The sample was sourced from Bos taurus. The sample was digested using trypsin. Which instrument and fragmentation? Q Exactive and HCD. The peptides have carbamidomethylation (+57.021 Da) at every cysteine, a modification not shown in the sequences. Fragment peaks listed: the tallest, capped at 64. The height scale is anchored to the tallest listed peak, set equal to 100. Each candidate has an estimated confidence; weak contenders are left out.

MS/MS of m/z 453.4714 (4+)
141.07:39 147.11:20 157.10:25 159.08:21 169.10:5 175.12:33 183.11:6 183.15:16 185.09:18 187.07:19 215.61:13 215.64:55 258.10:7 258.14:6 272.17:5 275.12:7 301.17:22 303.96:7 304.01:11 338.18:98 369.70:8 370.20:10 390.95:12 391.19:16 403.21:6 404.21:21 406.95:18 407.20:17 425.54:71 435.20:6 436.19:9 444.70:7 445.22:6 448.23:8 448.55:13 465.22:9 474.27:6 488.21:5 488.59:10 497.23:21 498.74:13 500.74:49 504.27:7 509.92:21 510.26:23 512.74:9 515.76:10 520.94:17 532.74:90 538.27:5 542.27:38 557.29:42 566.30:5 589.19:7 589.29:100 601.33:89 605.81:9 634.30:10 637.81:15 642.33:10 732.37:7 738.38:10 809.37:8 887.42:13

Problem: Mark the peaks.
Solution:
ion	m/z
a2	159.08
y1	175.12
b2	187.07
y5²⁺	301.17
int(HVT)	338.18
y6²⁺	369.70
y3	391.19
y14⁴⁺	406.95
y14⁴⁺ iso1	407.20
y4	504.27
y13³⁺	509.92
y13³⁺ iso1	510.26
y14³⁺	542.27
y5	601.33
y11²⁺	642.33
y6	738.38

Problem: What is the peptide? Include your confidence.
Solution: ADPPM[+15.9949]AHVTHHPISER (high, 99%)